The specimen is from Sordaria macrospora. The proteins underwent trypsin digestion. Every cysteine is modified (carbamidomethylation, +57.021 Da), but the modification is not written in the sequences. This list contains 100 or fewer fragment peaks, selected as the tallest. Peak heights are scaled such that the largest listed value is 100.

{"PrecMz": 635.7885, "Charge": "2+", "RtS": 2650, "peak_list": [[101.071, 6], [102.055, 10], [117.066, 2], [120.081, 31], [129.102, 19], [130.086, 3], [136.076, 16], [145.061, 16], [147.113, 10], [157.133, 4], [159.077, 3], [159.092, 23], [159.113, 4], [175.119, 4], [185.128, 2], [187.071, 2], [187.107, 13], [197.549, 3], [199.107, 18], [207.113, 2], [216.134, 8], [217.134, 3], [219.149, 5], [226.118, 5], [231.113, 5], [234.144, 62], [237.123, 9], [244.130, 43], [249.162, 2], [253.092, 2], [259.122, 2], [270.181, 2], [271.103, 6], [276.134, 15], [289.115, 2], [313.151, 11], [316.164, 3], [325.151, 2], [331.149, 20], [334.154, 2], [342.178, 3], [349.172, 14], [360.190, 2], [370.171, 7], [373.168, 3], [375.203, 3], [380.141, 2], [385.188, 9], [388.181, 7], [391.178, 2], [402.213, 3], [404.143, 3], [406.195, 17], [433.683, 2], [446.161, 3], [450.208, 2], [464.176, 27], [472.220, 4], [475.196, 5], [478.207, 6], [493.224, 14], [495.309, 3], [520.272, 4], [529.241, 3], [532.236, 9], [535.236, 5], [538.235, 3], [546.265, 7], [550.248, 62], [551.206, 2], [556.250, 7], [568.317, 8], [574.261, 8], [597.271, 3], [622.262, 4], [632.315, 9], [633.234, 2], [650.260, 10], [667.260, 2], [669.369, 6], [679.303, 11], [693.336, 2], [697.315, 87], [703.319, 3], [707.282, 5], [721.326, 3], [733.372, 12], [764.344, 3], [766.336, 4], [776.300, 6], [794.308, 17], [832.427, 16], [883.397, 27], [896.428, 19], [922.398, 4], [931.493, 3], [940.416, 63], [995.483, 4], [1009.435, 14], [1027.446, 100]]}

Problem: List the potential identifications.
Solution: SGVSGWFGSGN(+0.98)SK
ID confidence: 99%

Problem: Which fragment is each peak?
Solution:
1027.446 → y10
697.315 → y7
940.416 → y9
234.144 → y2
550.248 → y6
244.130 → b3
120.081 → immonium F
883.397 → y8
159.092 → immonium W
129.102 → y1-H2O
406.195 → y4
145.061 → b2
493.224 → y5
349.172 → y3
1009.435 → y10-H2O
187.107 → int. VS
679.303 → y7-H2O
313.151 → b4-H2O
147.113 → y1
532.236 → y6-H2O
574.261 → b6
216.134 → a3
388.181 → b5
370.171 → b5-H2O
546.265 → a6
556.250 → b6-H2O
478.207 → int. SGWF
226.118 → b3-H2O
922.398 → b10
159.113 → int. VS-CO
721.326 → b7
703.319 → b7-H2O
130.086 → y1-NH3
117.066 → a2
693.336 → a7
360.190 → a5
334.154 → int. WF
391.178 → int. GWF
433.683 → y8-NH3(2+)

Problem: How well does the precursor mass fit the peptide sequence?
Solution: -0.1 ppm, based on a calculated m/z of 635.7886.

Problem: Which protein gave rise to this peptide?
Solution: Calcofluor white hypersensitive protein (SMACR_06521, A0A8S8ZDN3), residues 123 to 135.